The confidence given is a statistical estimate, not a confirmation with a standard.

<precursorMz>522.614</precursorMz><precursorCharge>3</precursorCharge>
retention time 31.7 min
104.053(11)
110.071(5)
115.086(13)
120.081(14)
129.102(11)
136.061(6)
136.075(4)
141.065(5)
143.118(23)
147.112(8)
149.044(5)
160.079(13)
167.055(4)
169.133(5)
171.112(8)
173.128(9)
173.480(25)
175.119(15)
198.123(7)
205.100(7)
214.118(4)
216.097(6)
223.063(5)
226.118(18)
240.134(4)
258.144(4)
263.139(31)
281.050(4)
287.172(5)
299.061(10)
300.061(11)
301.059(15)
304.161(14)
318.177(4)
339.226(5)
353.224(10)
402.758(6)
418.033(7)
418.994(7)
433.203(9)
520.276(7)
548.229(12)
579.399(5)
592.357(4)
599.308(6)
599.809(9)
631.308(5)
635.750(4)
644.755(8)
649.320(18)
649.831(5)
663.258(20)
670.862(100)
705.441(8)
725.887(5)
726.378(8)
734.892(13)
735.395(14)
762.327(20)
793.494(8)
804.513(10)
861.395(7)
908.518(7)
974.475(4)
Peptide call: PQPRILVVDDEER 99%
Modifications: none; Chemical formula: C67H112N20O23; Theoretical neutral mass: 1564.8209 Da; Intensity explained: 45%; Bonds covered: 10 of 12; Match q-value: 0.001; Protein: Response regulator transcription factor (K1I37_11970, T0DBZ2); Position in protein: 2-14; Taxon: Alicyclobacillus acidoterrestris; Residues the ladder does not order: P3-I5
Peak annotations: 175.12 [y1], 304.16 [y2], 433.20 [y3], 548.23 [y4], 663.26 [y5], 762.33 [y6], 861.40 [y7], 974.48 [y8], 670.86 [y11^2], 734.89 [y12^2], 226.12 [b2], 592.36 [b5], 705.44 [b6], 353.22 [b6^2], 804.51 [b7], 402.76 [b7^2], 725.89 [y12-18^2], 726.38 [y12-17^2], 198.12 [a2], 579.40 [internal PRILV], 735.40 [y12^2+i]

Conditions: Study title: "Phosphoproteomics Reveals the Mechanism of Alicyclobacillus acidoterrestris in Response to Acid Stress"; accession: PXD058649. Sample from Alicyclobacillus acidoterrestris. The digesting enzyme was trypsin. Instrument: Q Exactive HF, HCD.